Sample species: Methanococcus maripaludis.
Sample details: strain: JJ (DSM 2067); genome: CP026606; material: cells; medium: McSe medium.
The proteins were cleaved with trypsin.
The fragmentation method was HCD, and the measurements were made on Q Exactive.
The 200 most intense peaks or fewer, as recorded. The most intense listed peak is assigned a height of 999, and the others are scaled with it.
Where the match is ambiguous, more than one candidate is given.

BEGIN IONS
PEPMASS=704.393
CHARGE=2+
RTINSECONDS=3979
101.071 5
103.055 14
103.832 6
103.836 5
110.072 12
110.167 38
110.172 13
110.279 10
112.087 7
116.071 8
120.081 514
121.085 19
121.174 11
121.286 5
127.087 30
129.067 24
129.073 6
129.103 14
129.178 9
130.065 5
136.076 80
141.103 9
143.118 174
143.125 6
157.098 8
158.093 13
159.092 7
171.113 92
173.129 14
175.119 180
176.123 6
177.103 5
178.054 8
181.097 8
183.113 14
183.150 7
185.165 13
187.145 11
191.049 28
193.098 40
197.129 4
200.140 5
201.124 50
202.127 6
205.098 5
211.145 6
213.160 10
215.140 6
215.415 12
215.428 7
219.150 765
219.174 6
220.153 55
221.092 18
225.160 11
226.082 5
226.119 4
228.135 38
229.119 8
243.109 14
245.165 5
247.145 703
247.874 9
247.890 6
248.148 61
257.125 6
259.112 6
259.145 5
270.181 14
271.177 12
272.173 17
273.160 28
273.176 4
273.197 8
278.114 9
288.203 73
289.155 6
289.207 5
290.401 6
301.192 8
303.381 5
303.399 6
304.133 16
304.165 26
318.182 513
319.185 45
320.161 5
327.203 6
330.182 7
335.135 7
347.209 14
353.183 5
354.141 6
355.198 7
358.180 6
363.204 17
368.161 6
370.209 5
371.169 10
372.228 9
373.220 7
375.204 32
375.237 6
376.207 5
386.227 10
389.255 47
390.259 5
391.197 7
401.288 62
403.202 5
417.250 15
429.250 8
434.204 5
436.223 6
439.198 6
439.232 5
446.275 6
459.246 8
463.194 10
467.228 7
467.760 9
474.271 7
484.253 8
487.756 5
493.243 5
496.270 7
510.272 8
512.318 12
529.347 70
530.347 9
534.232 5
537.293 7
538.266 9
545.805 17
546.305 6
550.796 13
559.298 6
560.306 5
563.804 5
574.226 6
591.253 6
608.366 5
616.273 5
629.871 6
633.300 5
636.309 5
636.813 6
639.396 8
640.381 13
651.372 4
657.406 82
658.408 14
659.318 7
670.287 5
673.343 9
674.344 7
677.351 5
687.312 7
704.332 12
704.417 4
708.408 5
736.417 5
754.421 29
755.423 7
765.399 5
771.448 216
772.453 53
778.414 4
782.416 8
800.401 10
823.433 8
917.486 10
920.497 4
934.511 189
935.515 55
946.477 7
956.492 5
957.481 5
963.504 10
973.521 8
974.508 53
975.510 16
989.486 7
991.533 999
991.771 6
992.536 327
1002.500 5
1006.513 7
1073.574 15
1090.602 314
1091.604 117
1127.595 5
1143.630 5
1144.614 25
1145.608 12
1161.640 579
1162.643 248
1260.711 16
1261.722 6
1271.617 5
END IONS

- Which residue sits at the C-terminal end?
  R, arginine.

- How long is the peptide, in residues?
  A total of 12 residues.

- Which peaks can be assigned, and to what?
  y1 +R	175.119
y2 +L	288.203
y3 +L	401.288
y4 +Q	529.347
y5 +Q	657.406
y6 +N	771.448
y6^2	386.227
y7 +Y	934.511
y7^2	467.760
y8 +G	991.533
y8^2	496.270
y9 +V	1090.602
y9^2	545.805
y10 +A	1161.640
y11 +V	1260.711
b2 +FV	247.145
b3 +A	318.182
b4 +V	417.250
b5 +G	474.271
y1-17	158.093
y2-17	271.177
y4-17	512.318
y5-17	640.381
y6-17	754.421
y7-17	917.486
y7-17^2	459.246
y8-17	974.508
y8-17^2	487.756
y9-17	1073.574
y9-17^2	537.293
y10-17	1144.614
b9-18	989.486
a2	219.150
a4	389.255
a5	446.275
int VG-28	129.103
int VA-28	143.118
int VG	157.098
int VA	171.113
int GY-28	193.098
int GY	221.092
int AVG	228.135
int NQ	243.109
int QQ	257.125
int VAV	270.181
int YN	278.114
int VGY	320.161
int VAVG	327.203
int GYN	335.135
int QQL	370.209
int NQQ	371.169
int AVGY	391.197
int VGYN	434.204
int GYNQ	463.194
int NQQL	484.253
int YNQQ	534.232
imm(Q)	101.071
imm(R-17)	112.087
imm(F)	120.081
imm(Y)	136.076
imm(F) M+1	121.085
y1 M+1	176.123
a2 M+1	220.153
b2 M+1	248.148
y2 M+1	289.207
b3 M+1	319.185
a4 M+1	390.259
y4 M+1	530.347
y9^2 M+1	546.305
y5 M+1	658.408
y6-17 M+1	755.423
y6 M+1	772.453
y7 M+1	935.515
y8-17 M+1	975.510
y8 M+1	992.536
y9 M+1	1091.604
y10-17 M+1	1145.608
y10 M+1	1162.643
y11 M+1	1261.722

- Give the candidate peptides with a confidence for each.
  {"FVAVGYNQQLLR": 0.99}